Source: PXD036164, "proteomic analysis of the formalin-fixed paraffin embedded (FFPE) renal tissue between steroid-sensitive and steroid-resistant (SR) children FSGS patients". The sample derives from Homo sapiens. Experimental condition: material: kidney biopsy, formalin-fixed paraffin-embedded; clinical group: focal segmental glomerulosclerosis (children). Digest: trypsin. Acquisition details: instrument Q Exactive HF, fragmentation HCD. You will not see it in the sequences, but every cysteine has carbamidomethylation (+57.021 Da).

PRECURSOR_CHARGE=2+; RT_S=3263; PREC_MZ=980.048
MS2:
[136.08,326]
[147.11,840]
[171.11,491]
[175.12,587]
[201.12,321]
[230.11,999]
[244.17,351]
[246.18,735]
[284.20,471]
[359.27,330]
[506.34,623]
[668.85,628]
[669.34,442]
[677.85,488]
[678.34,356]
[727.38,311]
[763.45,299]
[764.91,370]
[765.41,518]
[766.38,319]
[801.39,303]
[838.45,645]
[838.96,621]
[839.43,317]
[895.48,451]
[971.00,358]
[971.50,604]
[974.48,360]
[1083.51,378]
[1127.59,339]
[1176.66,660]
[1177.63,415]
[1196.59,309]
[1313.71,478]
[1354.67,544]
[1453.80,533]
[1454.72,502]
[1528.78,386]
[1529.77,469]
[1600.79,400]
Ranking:
1. VAIFGGTHGNELTGVFLVK (99%)
Modified residues: none
Calculated mass: 1958.0625 Da
Share of listed intensity explained: 53%
Backbone bonds with an ion: 12 of 18
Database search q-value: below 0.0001
Order not shown by the fragments: V1-A2, G5-T7, G9-E11, T13-G14
Fragment assignments:
- 147.11: y_1 +K
- 246.18: y_2 +V
- 359.27: y_3 +L
- 1176.66: y_11
- 1313.71: y_12 +H
- 1528.78: y_15 +GGT
- 764.91: y_15 2+
- 838.45: y_16 2+ +F
- 171.11: b_2 +VA
- 284.20: b_3 +I
- 1083.51: b_11
- 1196.59: b_12 +L
- 1354.67: b_14 +TG
- 677.85: b_14 2+
- 727.38: b_15 2+ +V
- 1600.79: b_16 +F
- 1453.80: y_14-H2O
- 765.41: b_8-H2O
- 668.85: b_14-H2O 2+
- 669.34: b_14-NH3 2+